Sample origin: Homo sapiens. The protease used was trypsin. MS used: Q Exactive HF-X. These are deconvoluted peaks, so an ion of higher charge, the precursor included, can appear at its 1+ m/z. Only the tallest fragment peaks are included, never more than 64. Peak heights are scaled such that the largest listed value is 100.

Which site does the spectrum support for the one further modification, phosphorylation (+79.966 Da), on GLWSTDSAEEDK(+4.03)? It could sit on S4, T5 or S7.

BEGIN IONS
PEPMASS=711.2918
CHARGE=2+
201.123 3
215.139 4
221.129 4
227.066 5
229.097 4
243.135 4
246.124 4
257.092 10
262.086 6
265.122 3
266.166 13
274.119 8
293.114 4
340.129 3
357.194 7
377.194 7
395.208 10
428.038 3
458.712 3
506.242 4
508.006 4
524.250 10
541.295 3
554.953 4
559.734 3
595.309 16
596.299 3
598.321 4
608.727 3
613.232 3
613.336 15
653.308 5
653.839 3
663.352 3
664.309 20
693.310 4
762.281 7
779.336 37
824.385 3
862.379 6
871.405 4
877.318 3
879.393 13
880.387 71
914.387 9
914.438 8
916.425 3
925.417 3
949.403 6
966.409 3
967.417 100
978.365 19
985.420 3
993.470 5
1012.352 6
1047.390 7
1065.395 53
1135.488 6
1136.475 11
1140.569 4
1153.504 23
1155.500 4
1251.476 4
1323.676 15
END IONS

Ion(s) y6 at 762.281 and y7 at 877.318: match for S7, no match for T5. The evidence from y6 at 762.281, y7 at 877.318 and y8 at 978.365 fits S7 and not S4. With the modification at S7, the peptide reads GLWSTDS(+79.97)AEEDK(+4.03).

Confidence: firm
Identified fragments: y2 (266.166), y3 (395.208), y4 (524.250), y6 (762.281), y7 (877.318), y8 (978.365), y9 (1065.395), y10 (1251.476), b3 (357.194), y3-H2O (377.194), y4-H2O (506.242), y6-H3PO4 (664.309), y7-H3PO4 (779.336), y8-H3PO4 (880.387), y9-H3PO4 (967.417), y9-H2O (1047.390), y10-H3PO4 (1153.504), int. WS-CO (246.124), int. WS (274.119)